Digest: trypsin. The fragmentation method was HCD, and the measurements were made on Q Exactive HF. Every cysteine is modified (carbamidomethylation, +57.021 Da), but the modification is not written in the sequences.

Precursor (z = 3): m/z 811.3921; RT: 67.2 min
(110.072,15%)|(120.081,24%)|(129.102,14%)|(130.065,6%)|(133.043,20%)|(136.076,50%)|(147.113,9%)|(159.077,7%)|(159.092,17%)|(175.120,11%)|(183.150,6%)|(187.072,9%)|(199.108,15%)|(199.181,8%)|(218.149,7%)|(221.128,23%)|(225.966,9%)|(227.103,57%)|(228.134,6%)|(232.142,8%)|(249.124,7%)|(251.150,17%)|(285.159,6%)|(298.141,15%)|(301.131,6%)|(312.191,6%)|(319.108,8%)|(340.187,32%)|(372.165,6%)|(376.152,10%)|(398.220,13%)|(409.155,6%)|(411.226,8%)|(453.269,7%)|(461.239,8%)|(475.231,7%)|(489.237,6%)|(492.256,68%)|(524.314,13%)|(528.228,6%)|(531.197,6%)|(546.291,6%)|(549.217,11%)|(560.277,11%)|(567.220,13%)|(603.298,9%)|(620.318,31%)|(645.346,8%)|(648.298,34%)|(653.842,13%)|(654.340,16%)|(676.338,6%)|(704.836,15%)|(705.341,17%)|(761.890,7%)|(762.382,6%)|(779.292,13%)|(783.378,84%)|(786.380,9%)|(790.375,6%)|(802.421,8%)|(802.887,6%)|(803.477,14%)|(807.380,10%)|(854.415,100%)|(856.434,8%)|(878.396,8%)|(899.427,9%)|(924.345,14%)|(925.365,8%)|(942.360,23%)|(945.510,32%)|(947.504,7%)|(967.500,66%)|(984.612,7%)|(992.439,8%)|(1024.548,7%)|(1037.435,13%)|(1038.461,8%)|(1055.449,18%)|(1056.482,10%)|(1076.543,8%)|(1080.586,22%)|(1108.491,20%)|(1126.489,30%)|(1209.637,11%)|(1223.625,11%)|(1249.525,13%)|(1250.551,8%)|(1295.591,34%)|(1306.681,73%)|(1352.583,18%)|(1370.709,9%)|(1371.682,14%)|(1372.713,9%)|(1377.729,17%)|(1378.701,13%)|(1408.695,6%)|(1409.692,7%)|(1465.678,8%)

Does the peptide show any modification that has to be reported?
Nope.

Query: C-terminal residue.
The residue is arginine (R).

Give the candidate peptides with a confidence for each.
* TFCGTPDYIAPEIIAYQPYGR, 0.99

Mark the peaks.
y7 854.415
y6 783.378
y11 1306.681
y4 492.256
y8 967.500
internal PE 227.103
Y immonium 136.076
internal PEI 340.187
y5 620.318
b10 1126.489
F immonium 120.081
b8 942.360
a2 221.128
y9 1080.586
b10-H2O 1108.491
C(cam) immonium 133.043
b12 1352.583
b9 1055.449
y12 1377.729
y11^2 isotope 654.340
internal APE 298.141
internal TP 199.108
b8-H2O 924.345
b5 567.220
y11^2 653.842
b9-H2O 1037.435
b7 779.292
y1 175.120
y10 1209.637
b5-H2O 549.217
internal PDY 376.152
y5-NH3 603.298
internal IAPE 411.226
internal CGT 319.108
y2 232.142
b13 1465.678
y4-NH3 475.231
b2 249.124
internal PEII 453.269
internal GT 159.077
b3 409.155
internal PDYI 489.237

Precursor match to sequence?
Expected m/z 811.3912; deviation +1.1 ppm.

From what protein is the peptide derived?
Protein kinase C (F2P81_010470, A0A6A4SQX7), residues 496 to 516; number of other genes with the same peptide: 2.